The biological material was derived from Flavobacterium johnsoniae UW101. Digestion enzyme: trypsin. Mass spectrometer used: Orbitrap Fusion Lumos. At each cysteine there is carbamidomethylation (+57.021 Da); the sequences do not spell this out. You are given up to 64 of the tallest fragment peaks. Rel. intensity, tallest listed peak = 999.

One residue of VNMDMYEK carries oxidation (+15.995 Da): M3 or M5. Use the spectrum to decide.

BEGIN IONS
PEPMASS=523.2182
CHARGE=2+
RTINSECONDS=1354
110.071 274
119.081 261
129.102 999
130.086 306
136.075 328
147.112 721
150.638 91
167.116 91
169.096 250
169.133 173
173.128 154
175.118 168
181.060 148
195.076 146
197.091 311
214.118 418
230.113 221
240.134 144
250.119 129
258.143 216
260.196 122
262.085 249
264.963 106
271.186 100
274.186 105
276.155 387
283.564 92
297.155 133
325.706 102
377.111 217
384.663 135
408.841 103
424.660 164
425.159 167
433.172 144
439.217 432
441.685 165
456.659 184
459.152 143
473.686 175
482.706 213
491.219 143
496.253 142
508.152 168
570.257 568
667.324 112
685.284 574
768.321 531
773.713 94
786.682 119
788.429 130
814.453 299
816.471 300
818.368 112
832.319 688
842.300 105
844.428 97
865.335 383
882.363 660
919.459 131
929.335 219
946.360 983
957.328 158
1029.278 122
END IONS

M3 is the site: VNM[+15.9949]DMYEK. Agreement with y4 at 570.257 and y5 at 685.284 is found for M3 but not for M5.

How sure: 99%
Fragment matches:
ion	m/z
y1-H2O	129.102
y1-NH3	130.086
imm. Y	136.075
y1	147.112
b2-NH3	197.091
b2	214.118
y2-H2O	258.143
int NM[+15.9949]	262.085
y2	276.155
b3-CH4SO	297.155
int NM[+15.9949]D	377.111
y3	439.217
y7-CH4SO++	441.685
b4-NH3	459.152
y7++	473.686
p-CH4SO++	491.219
int NM[+15.9949]DM	508.152
y4	570.257
y5	685.284
y6-CH4SO	768.321
y6	832.319
y7-CH4SO	882.363
y7-NH3	929.335
y7	946.360